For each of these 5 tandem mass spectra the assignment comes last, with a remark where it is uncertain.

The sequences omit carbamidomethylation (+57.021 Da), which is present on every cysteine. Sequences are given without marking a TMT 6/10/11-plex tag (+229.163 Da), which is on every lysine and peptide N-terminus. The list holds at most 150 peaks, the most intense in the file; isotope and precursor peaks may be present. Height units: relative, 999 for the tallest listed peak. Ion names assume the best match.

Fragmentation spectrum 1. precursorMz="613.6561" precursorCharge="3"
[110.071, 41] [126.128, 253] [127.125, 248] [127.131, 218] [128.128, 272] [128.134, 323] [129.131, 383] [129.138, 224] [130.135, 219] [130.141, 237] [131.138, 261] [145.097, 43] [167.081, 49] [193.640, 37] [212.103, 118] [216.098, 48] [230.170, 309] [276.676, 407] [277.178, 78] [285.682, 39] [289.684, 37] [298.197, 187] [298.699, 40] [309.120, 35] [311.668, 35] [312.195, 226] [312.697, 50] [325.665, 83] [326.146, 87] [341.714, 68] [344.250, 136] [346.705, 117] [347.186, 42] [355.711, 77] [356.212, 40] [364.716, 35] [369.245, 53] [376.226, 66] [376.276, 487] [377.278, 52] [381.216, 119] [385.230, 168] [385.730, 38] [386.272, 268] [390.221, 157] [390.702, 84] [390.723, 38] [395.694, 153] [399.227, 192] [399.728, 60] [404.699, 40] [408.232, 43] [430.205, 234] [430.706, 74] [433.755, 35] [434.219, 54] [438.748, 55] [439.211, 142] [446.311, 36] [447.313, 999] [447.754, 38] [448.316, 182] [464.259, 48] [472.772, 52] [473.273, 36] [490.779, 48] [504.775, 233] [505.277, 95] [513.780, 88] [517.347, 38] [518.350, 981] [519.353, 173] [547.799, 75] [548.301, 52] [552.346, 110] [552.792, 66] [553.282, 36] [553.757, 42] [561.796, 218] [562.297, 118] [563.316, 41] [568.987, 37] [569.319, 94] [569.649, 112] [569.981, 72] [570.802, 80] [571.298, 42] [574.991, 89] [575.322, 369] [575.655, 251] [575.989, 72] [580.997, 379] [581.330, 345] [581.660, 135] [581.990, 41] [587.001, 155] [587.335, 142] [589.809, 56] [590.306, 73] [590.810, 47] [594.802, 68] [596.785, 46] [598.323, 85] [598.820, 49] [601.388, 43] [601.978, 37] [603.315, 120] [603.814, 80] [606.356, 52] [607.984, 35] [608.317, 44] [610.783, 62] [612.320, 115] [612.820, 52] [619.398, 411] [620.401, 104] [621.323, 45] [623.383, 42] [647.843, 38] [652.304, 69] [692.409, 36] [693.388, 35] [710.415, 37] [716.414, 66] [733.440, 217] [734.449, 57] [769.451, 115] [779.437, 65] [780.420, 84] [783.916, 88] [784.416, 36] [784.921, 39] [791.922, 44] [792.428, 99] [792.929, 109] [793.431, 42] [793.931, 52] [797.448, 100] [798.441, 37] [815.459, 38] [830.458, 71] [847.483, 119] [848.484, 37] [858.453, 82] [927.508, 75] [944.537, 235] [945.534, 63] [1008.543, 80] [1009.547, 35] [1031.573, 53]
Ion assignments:
126.128 → reporter
127.125 → reporter
127.131 → reporter
128.128 → reporter
128.134 → reporter
129.131 → reporter
129.138 → reporter
130.135 → reporter
130.141 → reporter
131.138 → reporter
193.640 → b1++
212.103 → internal PN
216.098 → internal NT
230.170 → tag ion
276.676 → b3-H3PO4++
277.178 → b3-H3PO4++ 13C
312.195 → b4-H3PO4++
312.697 → b4-H3PO4++ 13C
325.665 → b3++
326.146 → internal PNN
355.711 → b5-H3PO4++
356.212 → b5-H3PO4++ 13C
376.276 → y1
377.278 → y1 13C
386.272 → b1
395.694 → b5-H2O++
399.227 → b6-H3PO4++
399.728 → b6-H3PO4++ 13C
404.699 → b5++
439.211 → b6-H2O++
447.313 → y2
447.754 → b7-H3PO4++
448.316 → y2 13C
464.259 → y7-NH3++
472.772 → y7++
473.273 → y7++ 13C
504.775 → b8-H3PO4++
505.277 → b8-H3PO4++ 13C
518.350 → y3
519.353 → y3 13C
552.346 → b3-H3PO4
561.796 → b9-H3PO4++
562.297 → b9-H3PO4++ 13C
580.997 → prec-H3PO4+++
581.330 → prec-H3PO4+++ 13C
581.660 → prec-H3PO4+++ 13C2
581.990 → prec-H3PO4+++ 13C3
601.388 → y4-H2O
607.984 → prec-NH3+++
608.317 → prec-NH3+++ 13C
610.783 → b9++
619.398 → y4
620.401 → y4 13C
623.383 → b4-H3PO4
647.843 → b11-H3PO4++
652.304 → b10-H2O++
710.415 → b5-H3PO4
716.414 → y5-NH3
733.440 → y5
734.449 → y5 13C
797.448 → b6-H3PO4
830.458 → y6-NH3
847.483 → y6
848.484 → y6 13C
927.508 → y7-NH3
944.537 → y7
945.534 → y7 13C
1008.543 → b8-H3PO4
1009.547 → b8-H3PO4 13C
1031.573 → y8
Best hit: RPS[+79.9663]ASSPNNTAAK
Certainty: 0.99
Backbone bonds with an ion: 10 of 12

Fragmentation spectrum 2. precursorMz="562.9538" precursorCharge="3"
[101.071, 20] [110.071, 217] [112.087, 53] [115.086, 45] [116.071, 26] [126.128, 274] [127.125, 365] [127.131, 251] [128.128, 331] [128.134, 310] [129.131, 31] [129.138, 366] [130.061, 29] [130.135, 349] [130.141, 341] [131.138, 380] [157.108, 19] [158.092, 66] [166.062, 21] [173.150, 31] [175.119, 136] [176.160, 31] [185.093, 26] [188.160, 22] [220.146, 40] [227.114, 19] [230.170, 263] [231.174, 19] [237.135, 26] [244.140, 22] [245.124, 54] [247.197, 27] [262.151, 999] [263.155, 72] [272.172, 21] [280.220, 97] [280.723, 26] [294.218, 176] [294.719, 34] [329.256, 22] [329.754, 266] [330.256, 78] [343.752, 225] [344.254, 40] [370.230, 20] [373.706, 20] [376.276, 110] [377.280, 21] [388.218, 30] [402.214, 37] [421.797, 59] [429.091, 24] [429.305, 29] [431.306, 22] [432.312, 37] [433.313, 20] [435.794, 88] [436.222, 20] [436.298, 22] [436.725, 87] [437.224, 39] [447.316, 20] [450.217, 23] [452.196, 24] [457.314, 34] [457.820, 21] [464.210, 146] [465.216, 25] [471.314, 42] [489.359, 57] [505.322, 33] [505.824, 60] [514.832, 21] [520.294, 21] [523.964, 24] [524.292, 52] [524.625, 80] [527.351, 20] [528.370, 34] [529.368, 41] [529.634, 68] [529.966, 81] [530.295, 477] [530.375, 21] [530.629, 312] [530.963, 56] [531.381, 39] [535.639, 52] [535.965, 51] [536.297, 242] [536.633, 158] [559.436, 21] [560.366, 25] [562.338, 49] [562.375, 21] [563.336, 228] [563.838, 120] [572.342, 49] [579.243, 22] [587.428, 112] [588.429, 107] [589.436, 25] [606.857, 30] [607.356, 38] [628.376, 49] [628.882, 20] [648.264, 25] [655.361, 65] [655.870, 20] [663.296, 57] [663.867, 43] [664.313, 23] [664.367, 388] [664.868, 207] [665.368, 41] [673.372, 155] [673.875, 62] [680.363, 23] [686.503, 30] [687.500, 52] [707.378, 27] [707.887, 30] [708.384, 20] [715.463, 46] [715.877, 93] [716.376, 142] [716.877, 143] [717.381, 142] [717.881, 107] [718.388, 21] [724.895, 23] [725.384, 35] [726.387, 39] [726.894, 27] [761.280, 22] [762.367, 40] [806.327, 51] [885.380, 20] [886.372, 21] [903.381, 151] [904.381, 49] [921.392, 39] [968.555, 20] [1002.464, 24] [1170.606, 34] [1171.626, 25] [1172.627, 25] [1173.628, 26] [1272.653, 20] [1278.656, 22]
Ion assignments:
112.087 → imm(R-NH3)
126.128 → reporter
127.125 → reporter
127.131 → reporter
128.128 → reporter
128.134 → reporter
129.131 → reporter
129.138 → reporter
130.135 → reporter
130.141 → reporter
131.138 → reporter
157.108 → y1-H2O
158.092 → y1-NH3
175.119 → y1
185.093 → internal PS
230.170 → tag ion
231.174 → tag ion 13C
244.140 → y2-H2O
245.124 → y2-NH3
262.151 → y2
263.155 → y2 13C
294.218 → b1++
294.719 → b1++ 13C
343.752 → b2++
344.254 → b2++ 13C
435.794 → b4++
436.298 → b4++ 13C
452.196 → y9-H3PO4++
464.210 → y4
465.216 → y4 13C
471.314 → b5++
505.824 → b6-H3PO4++
530.295 → prec-H3PO4+++
530.629 → prec-H3PO4+++ 13C
530.963 → prec-H3PO4+++ 13C2
559.436 → a1
579.243 → y5
587.428 → b1
606.857 → b8-H3PO4++
607.356 → b8-H3PO4++ 13C
648.264 → y6-H3PO4
664.367 → b9-H3PO4++
664.868 → b9-H3PO4++ 13C
665.368 → b9-H3PO4++ 13C2
686.503 → b2
707.887 → b10-H3PO4++
708.384 → b10-H3PO4++ 13C
806.327 → y8-H3PO4
903.381 → y9-H3PO4
904.381 → y9-H3PO4 13C
Best hit: KVPSAS[+79.9663]DSDSR
Certainty: 0.99
Backbone bonds with an ion: 8 of 10

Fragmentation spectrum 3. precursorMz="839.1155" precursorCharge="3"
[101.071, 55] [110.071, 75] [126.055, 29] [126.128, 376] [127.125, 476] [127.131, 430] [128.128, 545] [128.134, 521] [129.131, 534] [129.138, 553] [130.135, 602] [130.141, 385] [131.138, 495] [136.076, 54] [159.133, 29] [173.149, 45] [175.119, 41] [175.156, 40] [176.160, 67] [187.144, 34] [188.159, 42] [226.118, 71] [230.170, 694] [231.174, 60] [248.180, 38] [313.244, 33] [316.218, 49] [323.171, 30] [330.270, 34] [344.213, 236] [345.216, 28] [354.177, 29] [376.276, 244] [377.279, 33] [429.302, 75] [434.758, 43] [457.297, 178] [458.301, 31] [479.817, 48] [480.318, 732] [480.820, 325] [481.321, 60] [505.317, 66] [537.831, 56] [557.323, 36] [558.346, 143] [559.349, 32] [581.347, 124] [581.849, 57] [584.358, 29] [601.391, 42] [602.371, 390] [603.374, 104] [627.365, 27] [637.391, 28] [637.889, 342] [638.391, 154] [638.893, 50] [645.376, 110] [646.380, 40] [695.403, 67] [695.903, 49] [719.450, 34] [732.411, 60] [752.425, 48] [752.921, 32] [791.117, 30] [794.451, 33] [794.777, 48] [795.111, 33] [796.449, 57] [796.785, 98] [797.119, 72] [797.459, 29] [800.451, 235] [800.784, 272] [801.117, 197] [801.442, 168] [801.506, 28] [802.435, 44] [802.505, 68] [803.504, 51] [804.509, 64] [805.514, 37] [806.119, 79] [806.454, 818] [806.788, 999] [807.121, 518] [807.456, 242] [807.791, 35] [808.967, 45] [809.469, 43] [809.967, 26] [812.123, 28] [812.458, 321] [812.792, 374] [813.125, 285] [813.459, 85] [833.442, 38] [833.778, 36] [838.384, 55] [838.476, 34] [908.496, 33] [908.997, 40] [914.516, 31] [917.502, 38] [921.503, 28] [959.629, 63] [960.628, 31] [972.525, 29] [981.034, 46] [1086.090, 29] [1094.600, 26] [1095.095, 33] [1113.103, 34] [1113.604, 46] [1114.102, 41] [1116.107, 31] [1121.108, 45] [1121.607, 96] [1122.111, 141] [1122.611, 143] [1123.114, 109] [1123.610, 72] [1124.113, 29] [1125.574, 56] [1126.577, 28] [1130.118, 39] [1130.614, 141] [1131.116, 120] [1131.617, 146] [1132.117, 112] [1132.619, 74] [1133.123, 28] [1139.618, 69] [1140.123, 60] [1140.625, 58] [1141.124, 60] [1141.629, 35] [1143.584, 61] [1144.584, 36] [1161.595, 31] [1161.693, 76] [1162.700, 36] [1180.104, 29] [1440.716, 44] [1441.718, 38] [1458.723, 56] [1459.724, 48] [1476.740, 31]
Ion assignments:
126.128 → reporter
127.125 → reporter
127.131 → reporter
128.128 → reporter
128.134 → reporter
129.131 → reporter
129.138 → reporter
130.135 → reporter
130.141 → reporter
131.138 → reporter
230.170 → tag ion
231.174 → tag ion 13C
316.218 → a1
344.213 → b1
345.216 → b1 13C
376.276 → y1
377.279 → y1 13C
429.302 → a2
457.297 → b2
458.301 → b2 13C
480.318 → y4++
480.820 → y4++ 13C
481.321 → y4++ 13C2
505.317 → y2
537.831 → y5++
558.346 → b3
559.349 → b3 13C
581.347 → y6++
581.849 → y6++ 13C
584.358 → y3-H2O
602.371 → y3
603.374 → y3 13C
627.365 → b4-H2O
637.889 → y7++
638.391 → y7++ 13C
638.893 → y7++ 13C2
645.376 → b4
646.380 → b4 13C
695.403 → y8++
695.903 → y8++ 13C
732.411 → b5
752.425 → y9++
752.921 → y9++ 13C
800.451 → y10-NH3++
806.454 → prec-H3PO4+++
806.788 → prec-H3PO4+++ 13C
807.121 → prec-H3PO4+++ 13C2
807.456 → prec-H3PO4+++ 13C3
808.967 → y10++
809.469 → y10++ 13C
809.967 → y10++ 13C2
908.496 → b13-H3PO4++
908.997 → b13-H3PO4++ 13C
914.516 → b7-H3PO4
959.629 → y4
960.628 → y4 13C
981.034 → y14-H3PO4++
1143.584 → b9-H3PO4
1144.584 → b9-H3PO4 13C
1161.693 → y6
1162.700 → y6 13C
1458.723 → b12-H3PO4
1459.724 → b12-H3PO4 13C
Best hit: NLTSSS[+79.9663]LNDISDKPEK
Certainty: 0.95
Backbone bonds with an ion: 15 of 15
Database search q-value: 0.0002

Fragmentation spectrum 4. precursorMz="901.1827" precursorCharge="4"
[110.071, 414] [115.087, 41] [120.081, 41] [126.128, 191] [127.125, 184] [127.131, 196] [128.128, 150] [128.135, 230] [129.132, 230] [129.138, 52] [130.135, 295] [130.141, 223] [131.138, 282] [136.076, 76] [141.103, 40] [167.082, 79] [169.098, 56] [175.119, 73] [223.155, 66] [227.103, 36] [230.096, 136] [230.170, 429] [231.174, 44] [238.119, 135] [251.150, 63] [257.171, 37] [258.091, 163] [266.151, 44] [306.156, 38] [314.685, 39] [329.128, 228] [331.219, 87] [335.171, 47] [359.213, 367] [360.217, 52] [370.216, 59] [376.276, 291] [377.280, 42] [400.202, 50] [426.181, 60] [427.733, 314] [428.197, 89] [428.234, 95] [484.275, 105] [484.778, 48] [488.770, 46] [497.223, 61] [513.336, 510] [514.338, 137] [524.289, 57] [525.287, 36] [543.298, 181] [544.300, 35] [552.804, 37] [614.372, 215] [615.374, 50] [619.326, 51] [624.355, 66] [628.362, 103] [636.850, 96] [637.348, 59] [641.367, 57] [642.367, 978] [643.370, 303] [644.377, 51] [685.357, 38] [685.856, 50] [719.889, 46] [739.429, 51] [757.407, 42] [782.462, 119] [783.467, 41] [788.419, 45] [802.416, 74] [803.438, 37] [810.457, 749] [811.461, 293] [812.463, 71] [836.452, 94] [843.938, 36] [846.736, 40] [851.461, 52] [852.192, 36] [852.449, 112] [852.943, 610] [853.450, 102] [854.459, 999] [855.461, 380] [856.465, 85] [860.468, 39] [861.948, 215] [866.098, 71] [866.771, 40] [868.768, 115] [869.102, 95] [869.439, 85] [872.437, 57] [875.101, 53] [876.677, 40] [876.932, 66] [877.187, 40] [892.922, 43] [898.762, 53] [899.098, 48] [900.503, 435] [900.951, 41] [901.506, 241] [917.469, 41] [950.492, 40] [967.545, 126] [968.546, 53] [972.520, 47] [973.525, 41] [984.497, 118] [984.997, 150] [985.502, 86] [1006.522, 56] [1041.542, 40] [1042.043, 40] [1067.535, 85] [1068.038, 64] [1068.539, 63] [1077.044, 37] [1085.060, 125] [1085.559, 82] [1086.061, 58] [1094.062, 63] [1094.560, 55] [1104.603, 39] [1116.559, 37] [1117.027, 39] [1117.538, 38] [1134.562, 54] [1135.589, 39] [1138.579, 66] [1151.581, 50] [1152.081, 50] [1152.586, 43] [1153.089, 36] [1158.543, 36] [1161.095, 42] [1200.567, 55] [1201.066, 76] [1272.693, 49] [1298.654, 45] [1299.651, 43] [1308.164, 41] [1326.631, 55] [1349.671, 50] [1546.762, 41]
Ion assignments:
110.071 → imm(H)
120.081 → imm(F)
126.128 → reporter
127.125 → reporter
127.131 → reporter
128.128 → reporter
128.135 → reporter
129.132 → reporter
129.138 → reporter
130.135 → reporter
130.141 → reporter
131.138 → reporter
141.103 → internal PA-CO
169.098 → internal PA
223.155 → internal HL-CO
227.103 → internal PE
230.096 → internal PC-CO
230.170 → tag ion
231.174 → tag ion 13C
251.150 → internal HL
257.171 → y2++
258.091 → internal PC
266.151 → internal PAP
306.156 → internal PAH
314.685 → y3++
329.128 → internal APC
331.219 → a1
359.213 → b1
360.217 → b1 13C
376.276 → y1
377.280 → y1 13C
426.181 → internal PAPC
427.733 → y5++
428.197 → internal PCAV
428.234 → y5++ 13C
484.275 → y6++
484.778 → y6++ 13C
513.336 → y2
514.338 → y2 13C
543.298 → b3
544.300 → b3 13C
552.804 → y7++
614.372 → a4
615.374 → a4 13C
624.355 → b4-H2O
628.362 → y3
636.850 → y9++
637.348 → y9++ 13C
642.367 → b4
643.370 → b4 13C
644.377 → b4 13C2
719.889 → y11-H3PO4++
757.407 → y4
782.462 → a6
783.467 → a6 13C
810.457 → b6
811.461 → b6 13C
812.463 → b6 13C2
836.452 → y5-H2O
854.459 → y5
855.461 → y5 13C
856.465 → y5 13C2
967.545 → y6
968.546 → y6 13C
984.497 → b17-H3PO4++
984.997 → b17-H3PO4++ 13C
985.502 → b17-H3PO4++ 13C2
1067.535 → b8
1068.539 → b8 13C
1104.603 → y7
1138.579 → b9
1200.567 → b21-H3PO4++
1201.066 → b21-H3PO4++ 13C
1272.693 → y9
Best hit: EPSVPAPCAVSAAFERS[+79.9663]PS[+79.9663]PAHLPEDHK
Certainty: 0.85
Other contenders: EPSVPAPCAVS[+79.9663]AAFERSPS[+79.9663]PAHLPEDHK (prob. 0.10)
Backbone bonds with an ion: 14 of 27

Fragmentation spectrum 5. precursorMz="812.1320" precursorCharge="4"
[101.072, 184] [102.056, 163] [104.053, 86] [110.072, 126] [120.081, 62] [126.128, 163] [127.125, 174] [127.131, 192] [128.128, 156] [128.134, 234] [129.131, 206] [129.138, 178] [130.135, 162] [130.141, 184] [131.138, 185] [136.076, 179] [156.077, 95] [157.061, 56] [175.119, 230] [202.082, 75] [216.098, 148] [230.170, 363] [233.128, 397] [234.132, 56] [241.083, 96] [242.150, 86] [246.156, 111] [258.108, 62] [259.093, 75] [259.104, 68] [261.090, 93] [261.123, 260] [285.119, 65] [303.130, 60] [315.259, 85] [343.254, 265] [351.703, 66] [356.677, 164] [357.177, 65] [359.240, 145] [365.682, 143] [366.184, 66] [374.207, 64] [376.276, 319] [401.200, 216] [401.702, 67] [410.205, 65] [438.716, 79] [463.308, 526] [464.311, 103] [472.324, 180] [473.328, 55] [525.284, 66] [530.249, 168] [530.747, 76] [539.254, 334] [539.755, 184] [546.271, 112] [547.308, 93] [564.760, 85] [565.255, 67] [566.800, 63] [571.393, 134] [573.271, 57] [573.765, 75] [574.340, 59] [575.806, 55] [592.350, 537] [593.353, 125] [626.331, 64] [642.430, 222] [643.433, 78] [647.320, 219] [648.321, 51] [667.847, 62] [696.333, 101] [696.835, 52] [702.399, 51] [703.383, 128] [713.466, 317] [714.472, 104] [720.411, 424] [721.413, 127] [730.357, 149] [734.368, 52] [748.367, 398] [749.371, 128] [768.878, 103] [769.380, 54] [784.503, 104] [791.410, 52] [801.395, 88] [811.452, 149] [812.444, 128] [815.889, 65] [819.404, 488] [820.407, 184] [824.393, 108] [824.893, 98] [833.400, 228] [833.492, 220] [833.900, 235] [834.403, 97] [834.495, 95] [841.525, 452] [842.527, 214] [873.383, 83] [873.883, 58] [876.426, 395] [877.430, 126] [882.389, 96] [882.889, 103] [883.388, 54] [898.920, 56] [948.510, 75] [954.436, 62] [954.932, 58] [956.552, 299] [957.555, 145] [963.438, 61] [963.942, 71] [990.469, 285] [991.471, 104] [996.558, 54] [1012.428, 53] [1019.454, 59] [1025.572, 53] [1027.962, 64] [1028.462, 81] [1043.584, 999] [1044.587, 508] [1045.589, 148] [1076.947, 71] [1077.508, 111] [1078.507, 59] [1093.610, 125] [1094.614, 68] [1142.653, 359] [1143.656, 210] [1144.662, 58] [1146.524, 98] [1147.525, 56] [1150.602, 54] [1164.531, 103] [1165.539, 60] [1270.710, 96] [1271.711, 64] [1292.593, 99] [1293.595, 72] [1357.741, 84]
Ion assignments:
101.072 → imm(Q)
102.056 → imm(E)
104.053 → imm(M)
110.072 → imm(H)
126.128 → reporter
127.125 → reporter
127.131 → reporter
128.128 → reporter
128.134 → reporter
129.131 → reporter
129.138 → reporter
130.135 → reporter
130.141 → reporter
131.138 → reporter
136.076 → imm(Y)
230.170 → tag ion
315.259 → a1
343.254 → b1
351.703 → y4-H2O++
374.207 → internal PYL
376.276 → y1
463.308 → y2
464.311 → y2 13C
525.284 → b7++
547.308 → y7++
566.800 → b8-H2O++
574.340 → y3-H2O
575.806 → b8++
592.350 → y3
593.353 → y3 13C
626.331 → b9++
667.847 → b10-H2O++
702.399 → y4-H2O
703.383 → y4-NH3
720.411 → y4
721.413 → y4 13C
734.368 → b11++
768.878 → b12-H3PO4++
769.380 → b12-H3PO4++ 13C
833.400 → b13-H3PO4++
833.492 → y5
833.900 → b13-H3PO4++ 13C
834.403 → b13-H3PO4++ 13C2
834.495 → y5 13C
873.383 → b13-H2O++
873.883 → b13-H2O++ 13C
882.389 → b13++
882.889 → b13++ 13C
883.388 → b13++ 13C2
898.920 → b14-H3PO4++
948.510 → b6
963.438 → b15-H3PO4++
963.942 → b15-H3PO4++ 13C
996.558 → y6
1012.428 → b15++
1027.962 → b16-H3PO4++
1028.462 → b16-H3PO4++ 13C
1076.947 → b16++
1093.610 → y7
1094.614 → y7 13C
1150.602 → b8
Best hit: LPQQDHTTTTDS[+79.9663]EMEEPYLQESK
Certainty: 0.45
Other contenders: LPQQDHTTT[+79.9663]TDSEMEEPYLQESK (prob. 0.25); LPQQDHTTTT[+79.9663]DSEMEEPYLQESK (prob. 0.20); LPQQDHTT[+79.9663]TTDSEMEEPYLQESK (prob. 0.05)

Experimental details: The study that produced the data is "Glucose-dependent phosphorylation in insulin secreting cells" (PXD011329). In terms of species, the sample is from Rattus norvegicus. The digestion used trypsin. Spectra were acquired on LTQ Orbitrap Elite.